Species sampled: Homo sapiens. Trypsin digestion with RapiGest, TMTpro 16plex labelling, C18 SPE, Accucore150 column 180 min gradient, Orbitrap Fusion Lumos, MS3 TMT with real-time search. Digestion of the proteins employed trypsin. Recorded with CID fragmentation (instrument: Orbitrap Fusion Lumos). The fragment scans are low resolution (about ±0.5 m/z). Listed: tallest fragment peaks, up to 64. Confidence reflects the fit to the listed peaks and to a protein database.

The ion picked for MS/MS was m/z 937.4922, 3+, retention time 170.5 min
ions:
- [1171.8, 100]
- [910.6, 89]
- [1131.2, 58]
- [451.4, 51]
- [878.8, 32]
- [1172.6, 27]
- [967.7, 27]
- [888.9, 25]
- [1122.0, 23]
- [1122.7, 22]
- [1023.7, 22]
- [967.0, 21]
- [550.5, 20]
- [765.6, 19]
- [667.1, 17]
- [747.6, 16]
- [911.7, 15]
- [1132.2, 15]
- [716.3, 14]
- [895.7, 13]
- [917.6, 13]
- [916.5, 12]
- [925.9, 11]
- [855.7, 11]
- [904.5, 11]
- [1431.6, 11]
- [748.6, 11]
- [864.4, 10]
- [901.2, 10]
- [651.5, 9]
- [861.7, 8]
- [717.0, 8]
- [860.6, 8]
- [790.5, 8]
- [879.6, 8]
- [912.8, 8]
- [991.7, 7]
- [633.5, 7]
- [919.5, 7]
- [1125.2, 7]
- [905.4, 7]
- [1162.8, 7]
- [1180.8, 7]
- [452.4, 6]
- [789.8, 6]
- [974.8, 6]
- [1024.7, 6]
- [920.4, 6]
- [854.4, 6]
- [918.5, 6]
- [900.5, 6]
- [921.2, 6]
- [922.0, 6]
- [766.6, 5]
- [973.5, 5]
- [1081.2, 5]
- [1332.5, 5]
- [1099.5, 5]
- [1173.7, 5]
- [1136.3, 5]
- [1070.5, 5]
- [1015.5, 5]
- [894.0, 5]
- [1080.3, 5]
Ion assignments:
m/z 451.4: y_1+
m/z 550.5: y_2+
m/z 651.5: y_3+
m/z 765.6: y_4+
m/z 878.8: y_5+
m/z 991.7: y_6+
m/z 1332.5: b_8+
m/z 667.1: b_8++
m/z 1431.6: b_9+
m/z 716.3: b_9++
m/z 789.8: b_10++
m/z 910.6: b_12++
m/z 967.0: b_13++
m/z 1023.7: b_14++
m/z 1131.2: b_16++
m/z 633.5: y_3-H2O+
m/z 747.6: y_4-H2O+
m/z 860.6: y_5-H2O+
m/z 974.8: y_6-NH3+
m/z 1122.0: b_16-H2O++
m/z 1171.8: b_17-H2O++
m/z 861.7: y_12++ or y_5-NH3+
m/z 766.6: y_4+ iso1
m/z 879.6: y_5+ iso1
Top hit: (tmtpro)-M(ox)EMDDFNEVFQILLNTVK(tmtpro)
Assignment confidence: favoured, 65%
Next best: (tmtpro)-MEM(ox)DDFNEVFQILLNTVK(tmtpro) [outside chance, 30%]
Organism: Homo sapiens; Measured neutral mass: 2809.455 Da